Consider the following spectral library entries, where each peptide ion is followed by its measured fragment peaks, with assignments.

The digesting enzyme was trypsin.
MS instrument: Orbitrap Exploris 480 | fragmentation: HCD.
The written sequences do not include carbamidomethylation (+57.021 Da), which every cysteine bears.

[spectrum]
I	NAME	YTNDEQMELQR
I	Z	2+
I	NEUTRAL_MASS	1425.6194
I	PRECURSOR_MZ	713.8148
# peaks
{129.102, 7}; {136.075, 48} (Imm-Y); {166.061, 12}; {175.118, 21} (y1); {192.102, 12}; {207.125, 13}; {230.075, 5} (int(ND)); {235.118, 38}; {237.123, 28} (a2); {256.163, 5}
{265.117, 16} (b2); {272.167, 5}; {294.178, 5}; {303.173, 8}; {365.192, 10}; {393.186, 23}; {416.261, 14} (y3); {545.305, 14} (y4); {582.287, 8}; {600.300, 10}
{622.318, 17}; {634.334, 19}; {676.343, 23} (y5); {695.362, 11}; {804.401, 24} (y6); {805.392, 5}; {819.391, 14}; {918.450, 6}; {933.438, 17} (y7); {934.426, 5}
{1030.439, 5}; {1032.543, 40}; {1033.547, 100}; {1035.538, 5}; {1048.472, 20} (y8); {1145.468, 6}; {1162.512, 38} (y9); {1170.599, 9}; {1263.549, 8} (y10); {1274.516, 6}
Confidence: secure, 99%

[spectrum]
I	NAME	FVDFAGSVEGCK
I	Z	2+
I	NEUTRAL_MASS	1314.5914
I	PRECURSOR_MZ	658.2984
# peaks
{110.071, 14}; {119.081, 10}; {120.081, 100} (Imm-F); {136.076, 11}; {159.091, 11}; {173.128, 10}; {175.119, 25}; {177.102, 22}; {199.180, 32}; {201.123, 10}
{205.097, 20}; {219.149, 100} (a2); {227.175, 12}; {230.114, 16}; {232.140, 20}; {247.144, 32} (b2); {362.171, 35} (b3); {364.165, 18} (y3); {444.218, 19}; {493.207, 11} (y4)
{515.259, 11}; {540.290, 10}; {668.348, 19}; {669.350, 20}; {679.308, 10} (y6); {736.328, 52} (y7); {750.381, 10}; {756.394, 11}; {807.365, 41} (y8); {837.407, 12}
{872.904, 13}; {873.391, 21}; {896.475, 12}; {929.949, 10}; {954.435, 28} (y9); {1010.500, 12}; {1011.505, 31}; {1069.462, 95} (y10); {1085.522, 17}; {1087.514, 10}
Confidence: probable, 90%

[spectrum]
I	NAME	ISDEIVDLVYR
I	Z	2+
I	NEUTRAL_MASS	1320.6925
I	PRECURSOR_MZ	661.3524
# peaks
{102.055, 14} (Imm-E); {110.071, 14}; {120.081, 47}; {127.086, 25}; {129.102, 31}; {130.065, 16}; {136.075, 25} (Imm-Y); {143.118, 14}; {147.113, 18}; {155.081, 54}
{159.091, 29}; {166.086, 17}; {171.112, 14}; {173.128, 42} (a2); {175.119, 24} (y1); {181.097, 13}; {183.149, 14}; {185.165, 13}; {201.123, 40} (b2); {244.128, 25}
{245.077, 17} (int(DE)); {268.164, 42}; {293.075, 14}; {316.148, 20} (b3); {332.107, 19} (int(SDE)); {338.182, 18} (y2); {381.250, 12}; {445.192, 42} (b4); {550.330, 25} (y4); {665.361, 51} (y5)
{764.427, 100} (y6); {828.381, 28}; {829.396, 13}; {877.500, 58}; {941.472, 46}; {990.552, 16}; {1006.550, 23} (y8); {1054.555, 32}; {1121.583, 48} (y9); {1208.616, 68} (y10)
Confidence: secure, 99%

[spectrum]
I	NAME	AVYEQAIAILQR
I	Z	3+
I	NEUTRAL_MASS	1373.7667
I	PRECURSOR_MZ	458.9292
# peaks
{101.071, 10} (Imm-Q); {120.081, 21}; {129.102, 7}; {133.086, 8}; {136.076, 28} (Imm-Y); {143.118, 54} (a2); {147.113, 11}; {157.133, 14} (int(AI-CO)); {171.113, 19} (b2); {175.119, 19} (y1)
{185.128, 7} (int(AI)); {201.122, 11}; {217.133, 9}; {225.044, 6}; {239.095, 7}; {245.128, 6}; {250.118, 7}; {265.118, 7} (int(YE-CO)); {293.112, 15} (int(YE)); {295.103, 7}
{299.061, 7}; {303.176, 13} (y2); {385.254, 6}; {414.270, 6}; {416.261, 46} (y3); {421.171, 13} (int(YEQ)); {463.218, 6} (b4); {492.208, 9} (int(YEQA)); {529.344, 36} (y4); {591.271, 11} (b5)
{600.382, 100} (y5); {662.313, 26} (b6); {671.447, 6}; {673.363, 9}; {688.412, 12}; {689.417, 13}; {713.470, 21} (y6); {784.506, 12} (y7); {820.437, 10}; {912.562, 9} (y8)
Confidence: secure, 99%